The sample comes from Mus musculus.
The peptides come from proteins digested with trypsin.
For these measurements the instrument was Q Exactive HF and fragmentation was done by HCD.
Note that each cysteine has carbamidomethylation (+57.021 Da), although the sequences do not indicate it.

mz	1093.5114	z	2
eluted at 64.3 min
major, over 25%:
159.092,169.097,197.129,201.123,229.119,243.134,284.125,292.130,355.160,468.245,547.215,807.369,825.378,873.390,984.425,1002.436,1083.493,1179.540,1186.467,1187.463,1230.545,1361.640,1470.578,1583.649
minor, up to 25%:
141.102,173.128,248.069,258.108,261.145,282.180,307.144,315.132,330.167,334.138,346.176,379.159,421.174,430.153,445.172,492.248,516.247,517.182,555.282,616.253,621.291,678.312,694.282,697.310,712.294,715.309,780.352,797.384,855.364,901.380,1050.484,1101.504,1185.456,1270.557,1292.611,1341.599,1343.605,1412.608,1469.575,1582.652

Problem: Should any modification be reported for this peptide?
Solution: Modifications to report: none.

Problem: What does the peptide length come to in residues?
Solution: Number of residues: 19.

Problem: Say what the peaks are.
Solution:
y2 +EI	261.145
y6	807.369
y12	1361.640
b2 +LS	201.123
b4 +YQ	492.248
b5 +E	621.291
b6 +G	678.312
b7 +F	825.378
b10 +PGA	1050.484
b11 +E	1179.540
b12 +I	1292.611
y2-H2O	243.134
y12-H2O	1343.605
b3-H2O	346.176
a2	173.128
a7	797.384
int. GAE	258.108
int. QEG	315.132
int. EIS	330.167
int. EGF	334.138
int. PGAE	355.160
int. SYQ	379.159
int. YQE	421.174
int. PGAEI	468.245
int. WTVE	516.247
Imm-W	159.092

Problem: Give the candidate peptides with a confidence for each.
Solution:
- LSYQEGFPGAEISCWTVEI | 99%

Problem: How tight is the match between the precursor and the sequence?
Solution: The computed m/z is 1093.5092; the error is therefore +2.0 ppm.

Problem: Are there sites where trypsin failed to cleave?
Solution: None present.

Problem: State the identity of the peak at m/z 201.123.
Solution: At m/z 201.123: b2, corresponding to the first 2 residues (LS), charge 1+.

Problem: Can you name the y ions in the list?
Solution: y2, y6 and y12.